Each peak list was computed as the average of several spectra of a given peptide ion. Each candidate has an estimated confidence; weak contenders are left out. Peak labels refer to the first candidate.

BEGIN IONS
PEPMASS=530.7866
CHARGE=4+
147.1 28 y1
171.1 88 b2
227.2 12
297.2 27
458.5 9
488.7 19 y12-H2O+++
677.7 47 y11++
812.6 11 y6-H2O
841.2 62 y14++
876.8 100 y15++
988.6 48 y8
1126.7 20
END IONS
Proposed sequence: VATPAQAQEVHASLRDWLK [highly likely]
Modified residues: none
Formula: C94H150N28O28
Calculated mass: 2119.1174 Da
Intensity explained: 86%
Stretches of unproven order: V1-A2, T3-P4, Q6-Q8, E9-H11, A12-L18

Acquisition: The analysed material came from Zea mays. The fragments were produced by HCD. MS2 resolution: low (0.5 m/z tolerance).